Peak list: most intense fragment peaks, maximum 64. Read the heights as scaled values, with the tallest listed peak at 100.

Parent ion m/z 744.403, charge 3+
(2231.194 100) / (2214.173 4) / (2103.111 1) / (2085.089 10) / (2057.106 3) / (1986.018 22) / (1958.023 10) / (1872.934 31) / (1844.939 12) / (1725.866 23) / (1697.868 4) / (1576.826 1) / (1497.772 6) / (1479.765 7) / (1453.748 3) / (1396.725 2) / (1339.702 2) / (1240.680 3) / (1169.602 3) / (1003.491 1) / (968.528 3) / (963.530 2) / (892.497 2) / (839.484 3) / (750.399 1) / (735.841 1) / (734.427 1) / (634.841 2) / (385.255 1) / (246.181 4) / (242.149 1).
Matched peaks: 246.181 is y2 +VK | 734.427 is y6 | 892.497 is y8 +GT | 963.530 is y9 +A | 839.484 is b7 | 968.528 is b8 +E | 1169.602 is b10 +SN | 634.841 is b11²⁺ +V | 1339.702 is b12 +A | 1396.725 is b13 +G | 1497.772 is b14 +T | 1725.866 is b16 +PM | 1872.934 is b17 +F | 1986.018 is b18 +I | 2085.089 is b19 +V | 1844.939 is y17-NH3 | 1479.765 is b14-H2O | 1576.826 is b15-H2O | 1697.868 is a16 | 1958.023 is a18 | 2057.106 is a19 | 2231.194 is p
Rank 1: RRGQVLEESNVAGTPMFIVK (confidence 99%)
Mods: none; Elemental formula: C97H163N29O29S; Calculated monoisotopic mass: 2230.1892 Da; Share of listed intensity explained: 94%; Backbone bonds with an ion: 11 of 19; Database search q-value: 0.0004; Precursor neutral mass: 2230.187 Da; Order not fixed by the main ion series: R1-E7, S9-N10, P15-M16

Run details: Material from Nematostella vectensis was analysed. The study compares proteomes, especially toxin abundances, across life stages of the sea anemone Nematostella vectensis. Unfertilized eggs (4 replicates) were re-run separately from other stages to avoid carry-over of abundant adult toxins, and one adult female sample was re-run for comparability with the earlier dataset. Protease: trypsin. MS/MS acquired on Q Exactive. Charge deconvolution was applied to those fragments whose charge was readable.